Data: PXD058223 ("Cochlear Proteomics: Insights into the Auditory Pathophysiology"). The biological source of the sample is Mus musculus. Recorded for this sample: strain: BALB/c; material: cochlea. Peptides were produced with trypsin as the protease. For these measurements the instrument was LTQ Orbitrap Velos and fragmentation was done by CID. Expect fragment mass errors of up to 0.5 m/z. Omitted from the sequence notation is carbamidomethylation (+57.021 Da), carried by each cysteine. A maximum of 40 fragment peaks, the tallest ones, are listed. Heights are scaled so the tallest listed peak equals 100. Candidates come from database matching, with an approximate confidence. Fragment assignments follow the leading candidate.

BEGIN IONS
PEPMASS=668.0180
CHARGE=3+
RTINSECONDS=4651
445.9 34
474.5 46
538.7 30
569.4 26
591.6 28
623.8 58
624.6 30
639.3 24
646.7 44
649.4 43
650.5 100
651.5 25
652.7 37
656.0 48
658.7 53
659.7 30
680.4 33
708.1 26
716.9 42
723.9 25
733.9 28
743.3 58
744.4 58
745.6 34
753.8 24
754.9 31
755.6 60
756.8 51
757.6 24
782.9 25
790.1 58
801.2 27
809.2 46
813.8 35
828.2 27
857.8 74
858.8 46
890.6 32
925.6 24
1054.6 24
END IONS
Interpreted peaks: 474.5: y9++, 538.7: y10++, 569.4: b5, 623.8: y12++, 680.4: y6, 708.1: y13-H2O++, 716.9: y13++, 755.6: b6, 757.6: y14-H2O++, 790.1: b15++, 890.6: y8, 925.6: b8, 1054.6: b9
Match: LIQDVWGIEGPIDAAFTR at M+1, 0.75
Measured neutral mass: 2001.032 Da (M+1 peak)